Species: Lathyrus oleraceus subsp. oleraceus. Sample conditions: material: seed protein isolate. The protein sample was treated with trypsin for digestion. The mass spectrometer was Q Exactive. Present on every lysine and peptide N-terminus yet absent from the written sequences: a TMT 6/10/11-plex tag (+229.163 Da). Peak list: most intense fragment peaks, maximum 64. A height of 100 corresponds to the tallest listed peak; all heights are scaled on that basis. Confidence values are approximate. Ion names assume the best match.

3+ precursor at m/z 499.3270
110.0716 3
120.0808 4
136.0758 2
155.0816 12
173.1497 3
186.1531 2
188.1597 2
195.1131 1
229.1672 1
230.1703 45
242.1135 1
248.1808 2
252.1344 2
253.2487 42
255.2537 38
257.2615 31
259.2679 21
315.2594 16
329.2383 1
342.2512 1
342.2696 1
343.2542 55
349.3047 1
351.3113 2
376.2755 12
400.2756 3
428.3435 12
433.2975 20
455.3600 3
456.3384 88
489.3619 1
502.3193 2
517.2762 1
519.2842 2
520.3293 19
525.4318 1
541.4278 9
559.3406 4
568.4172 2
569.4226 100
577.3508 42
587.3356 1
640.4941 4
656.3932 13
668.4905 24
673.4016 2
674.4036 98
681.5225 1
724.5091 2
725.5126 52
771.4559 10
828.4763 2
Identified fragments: {"155.08": "internal-GP", "195.11": "internal-PP", "230.17": "cleaved tag", "242.11": "internal-PGS", "252.13": "internal-GPP", "315.26": "a1", "343.25": "b1", "376.28": "y1", "428.34": "a2", "433.30": "y2", "456.34": "b2", "502.32": "y3-H2O", "520.33": "y3", "541.43": "a3", "559.34": "y4-H2O", "569.42": "b3", "577.35": "y4", "640.49": "a4", "656.39": "y5-H2O", "668.49": "b4", "674.40": "y5", "725.51": "b5", "771.46": "y6", "828.48": "y7"}
Leading candidate: LILVGPPGSGK
Probability: 99%
Modifications: only the fixed ones
Theoretical neutral mass: 1494.9539 Da
Error: +3.5 ppm
Bonds covered: 10 of 10
Protein match: adenylate kinase (KIW84_042018, A0A9D5AS10)
Protein positions: 32-42
Species: Pisum sativum
Precursor neutral mass: 1494.959 Da
Order not shown by the fragments: none